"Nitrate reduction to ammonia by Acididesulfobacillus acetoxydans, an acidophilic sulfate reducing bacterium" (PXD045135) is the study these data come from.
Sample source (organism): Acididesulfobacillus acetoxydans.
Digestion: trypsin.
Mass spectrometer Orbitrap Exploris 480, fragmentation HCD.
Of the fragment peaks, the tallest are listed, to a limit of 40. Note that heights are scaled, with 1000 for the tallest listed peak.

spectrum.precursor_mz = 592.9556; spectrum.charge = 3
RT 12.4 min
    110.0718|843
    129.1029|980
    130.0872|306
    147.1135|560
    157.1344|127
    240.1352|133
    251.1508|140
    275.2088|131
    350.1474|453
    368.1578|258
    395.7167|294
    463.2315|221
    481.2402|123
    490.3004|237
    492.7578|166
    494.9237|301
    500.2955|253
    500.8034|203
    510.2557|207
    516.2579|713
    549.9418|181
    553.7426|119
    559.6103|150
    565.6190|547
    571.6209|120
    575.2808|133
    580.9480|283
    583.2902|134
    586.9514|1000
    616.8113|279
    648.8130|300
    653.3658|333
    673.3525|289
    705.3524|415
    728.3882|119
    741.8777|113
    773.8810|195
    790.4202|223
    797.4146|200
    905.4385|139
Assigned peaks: {"147.11": "y1", "275.21": "y2", "490.30": "y4", "653.37": "y5", "790.42": "y6", "395.72": "y6++", "583.29": "y9++", "648.81": "y10++", "705.35": "y11++", "773.88": "y12++", "516.26": "y12+++", "549.94": "y13+++", "368.16": "b3", "481.24": "b4", "129.10": "y1-H2O", "130.09": "y1-NH3", "616.81": "y10-CH4SO++", "673.35": "y11-CH4SO++", "741.88": "y12-CH4SO++", "350.15": "b3-H2O", "463.23": "b4-H2O", "553.74": "b9-H2O++", "571.62": "parent-CH4SO+++", "586.95": "parent-H2O+++", "251.15": "HL internal", "110.07": "H immonium"}
Sequence: ETHLMM[Oxidation]LDHYSQKK (90%) / ETHLM[Oxidation]MLDHYSQKK (5%)
Same sequence; the site is what is uncertain.
Calculated monoisotopic mass: 1775.8335 Da | Precursor mass error: +6.5 ppm | Matched intensity: 75% | Bonds covered: 10 of 13 | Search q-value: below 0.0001 | Protein match: Aldehyde dehydrogenase B (DEACI_0771, A0A8S0WW96) | Residues: 464-477 | Species: Acididesulfobacillus acetoxydans | Observed mass: 1775.845 Da | Residues whose order the peaks leave open: M6-D8, S11-Q12